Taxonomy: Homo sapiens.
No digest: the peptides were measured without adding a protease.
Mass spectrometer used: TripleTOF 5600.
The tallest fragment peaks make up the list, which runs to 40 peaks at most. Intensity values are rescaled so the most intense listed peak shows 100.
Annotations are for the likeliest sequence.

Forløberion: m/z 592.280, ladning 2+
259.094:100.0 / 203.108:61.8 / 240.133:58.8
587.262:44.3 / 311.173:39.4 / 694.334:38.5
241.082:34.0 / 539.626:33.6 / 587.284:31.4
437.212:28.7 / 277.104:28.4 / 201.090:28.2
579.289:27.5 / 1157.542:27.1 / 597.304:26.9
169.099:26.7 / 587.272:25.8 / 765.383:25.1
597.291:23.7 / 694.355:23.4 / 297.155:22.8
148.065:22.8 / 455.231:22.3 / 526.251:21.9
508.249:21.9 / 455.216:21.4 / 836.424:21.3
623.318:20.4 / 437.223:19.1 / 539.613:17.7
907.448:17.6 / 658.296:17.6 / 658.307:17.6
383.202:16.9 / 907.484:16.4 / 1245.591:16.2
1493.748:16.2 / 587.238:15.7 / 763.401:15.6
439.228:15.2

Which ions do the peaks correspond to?
148.065 (y1); 169.099 (int AP); 201.090 (int AE); 240.133 (b3); 259.094 (y2-H2O); 277.104 (y2); 297.155 (int PAAG); 311.173 (b4); 439.228 (b6); 455.231 (int PAAGSA); 508.249 (b7-H2O); 526.251 (b7); 579.289 (b8-H2O); 587.272 (y6); 597.304 (b8); 658.307 (y7); 694.355 (b9); 765.383 (b10); 836.424 (b11); 907.448 (b12)

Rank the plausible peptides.
AAPAAGSAPAAAEE - 99%

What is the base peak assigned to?
m/z 259.094, ion y2-H2O, the last 2 residues (EE), charge 1+ after loss of water.

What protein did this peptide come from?
Large ribosomal subunit protein P2 (RPLP2, P05387), residues 80 to 93.

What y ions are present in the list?
y1, y2, y6 and y7.